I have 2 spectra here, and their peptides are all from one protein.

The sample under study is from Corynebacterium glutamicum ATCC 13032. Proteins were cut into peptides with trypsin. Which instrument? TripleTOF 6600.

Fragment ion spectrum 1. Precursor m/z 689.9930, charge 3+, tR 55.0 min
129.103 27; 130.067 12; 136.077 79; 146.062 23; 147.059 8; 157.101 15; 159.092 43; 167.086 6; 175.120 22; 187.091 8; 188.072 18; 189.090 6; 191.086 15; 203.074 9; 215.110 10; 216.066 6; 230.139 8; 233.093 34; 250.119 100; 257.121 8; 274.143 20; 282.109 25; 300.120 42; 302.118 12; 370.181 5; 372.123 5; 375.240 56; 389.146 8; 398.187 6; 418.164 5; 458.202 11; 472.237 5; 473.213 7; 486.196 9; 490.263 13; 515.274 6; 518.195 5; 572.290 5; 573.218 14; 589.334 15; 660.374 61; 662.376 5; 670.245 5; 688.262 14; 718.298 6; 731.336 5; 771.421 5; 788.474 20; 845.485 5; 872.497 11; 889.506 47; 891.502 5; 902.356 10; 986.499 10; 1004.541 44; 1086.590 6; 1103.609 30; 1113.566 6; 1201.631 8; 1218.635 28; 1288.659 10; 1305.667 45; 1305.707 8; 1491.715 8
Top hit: NYPSDWSDVDTKAVDTVR
ID confidence: 99%
Labelled peaks: imm. Y 136.08; imm. W 159.09; y1 175.12; a2 250.12; internal PSD-H2O 282.11; internal PSD 300.12; y3 375.24; internal SDW 389.15; internal PSDW 486.20; y4 490.26; y5 589.33; y6 660.37; internal PSDWSD 688.26; y7 788.47; y8-NH3 872.50; y8 889.51; y9 1004.54; y10-NH3 1086.59; y10 1103.61; y11 1218.64; y12-NH3 1288.66; y12 1305.67

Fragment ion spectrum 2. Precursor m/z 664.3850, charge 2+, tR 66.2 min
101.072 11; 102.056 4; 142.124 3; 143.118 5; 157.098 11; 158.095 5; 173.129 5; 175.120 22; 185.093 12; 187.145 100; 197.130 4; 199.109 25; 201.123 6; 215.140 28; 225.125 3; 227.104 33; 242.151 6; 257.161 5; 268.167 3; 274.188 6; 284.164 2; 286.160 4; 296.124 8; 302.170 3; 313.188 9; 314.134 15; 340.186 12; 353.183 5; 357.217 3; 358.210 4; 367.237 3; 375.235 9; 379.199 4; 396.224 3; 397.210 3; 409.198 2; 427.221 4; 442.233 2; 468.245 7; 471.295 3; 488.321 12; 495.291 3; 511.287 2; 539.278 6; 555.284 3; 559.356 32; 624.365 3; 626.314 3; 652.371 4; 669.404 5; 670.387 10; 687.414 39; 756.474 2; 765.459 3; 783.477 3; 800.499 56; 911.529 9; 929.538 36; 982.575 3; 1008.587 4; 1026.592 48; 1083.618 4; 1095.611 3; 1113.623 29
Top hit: TLSPELQALTVR
ID confidence: 99%
Labelled peaks: imm. Q 101.07; imm. E 102.06; internal SP-CO 157.10; y1-NH3 158.10; internal LS-CO 173.13; y1 175.12; internal SP 185.09; a2 187.15; b2-H2O 197.13; internal PE-CO 199.11; internal LS 201.12; b2 215.14; internal PE 227.10; internal LQ 242.15; y2-NH3 257.16; y2 274.19; b3-H2O 284.16; internal SPE-H2O 296.12; b3 302.17; internal LQA 313.19; internal SPE 314.13; internal PEL 340.19; y3-NH3 358.21; y3 375.24; internal LSPE 427.22; internal ELQA 442.23; internal PELQ 468.25; y4-NH3 471.30; y4 488.32; internal PELQA 539.28; y5 559.36; y6-H2O 669.40; y6-NH3 670.39; y6 687.41; y7-NH3 783.48; y7 800.50; y8-H2O 911.53; y8 929.54; y9-H2O 1008.59; y9 1026.59; y10-H2O 1095.61; y10 1113.62

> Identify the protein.
Transketolase (cgR_1624, A0AB72VB50).

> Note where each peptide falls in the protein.
TLSPELQALTVR (2-13), NYPSDWSDVDTKAVDTVR (14-31).

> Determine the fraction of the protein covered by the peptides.
30 of its 697 residues (4%).